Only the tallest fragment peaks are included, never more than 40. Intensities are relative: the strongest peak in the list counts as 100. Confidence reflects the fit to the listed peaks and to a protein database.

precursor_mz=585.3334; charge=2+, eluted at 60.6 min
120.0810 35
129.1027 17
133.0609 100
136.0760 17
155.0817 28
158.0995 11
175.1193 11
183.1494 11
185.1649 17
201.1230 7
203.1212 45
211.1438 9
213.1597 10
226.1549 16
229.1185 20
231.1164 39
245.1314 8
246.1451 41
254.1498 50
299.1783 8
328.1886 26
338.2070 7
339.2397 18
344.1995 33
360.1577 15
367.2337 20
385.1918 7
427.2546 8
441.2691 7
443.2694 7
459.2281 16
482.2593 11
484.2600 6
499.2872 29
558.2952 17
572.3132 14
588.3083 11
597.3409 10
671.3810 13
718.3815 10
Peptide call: MVLVDLPGVIN
Match confidence: 0.99
Chemical formula: C53H92N12O15S; Share of listed intensity explained: 69%; Bond coverage: 7 of 10; Neutral mass: 1168.652 Da
Annotated peaks:
- 133.0609: y1 +N
- 246.1451: y2 +I
- 499.2872: y5 +PGV
- 231.1164: b2 +MV
- 344.1995: b3 +L
- 443.2694: b4 +V
- 558.2952: b5 +D
- 671.3810: b6 +L
- 229.1185: y2-NH3
- 328.1886: y3-NH3
- 482.2593: y5-NH3
- 203.1212: a2
- 155.0817: int. PG
- 183.1494: int. LP-CO
- 185.1649: int. VL-CO
- 211.1438: int. LP
- 213.1597: int. VL
- 254.1498: int. PGV
- 367.2337: int. LPGV
- 427.2546: int. VLVD
- 441.2691: int. LVDL

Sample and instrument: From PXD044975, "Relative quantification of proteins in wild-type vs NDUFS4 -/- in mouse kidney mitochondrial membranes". The analysed material came from Mus musculus. Recorded for this sample: material: kidney mitochondrial membranes; genotype: wild type; health: healthy; time: age 4-5 weeks. Cleavage enzyme: trypsin. Fragmentation by HCD; spectra measured on Q Exactive HF.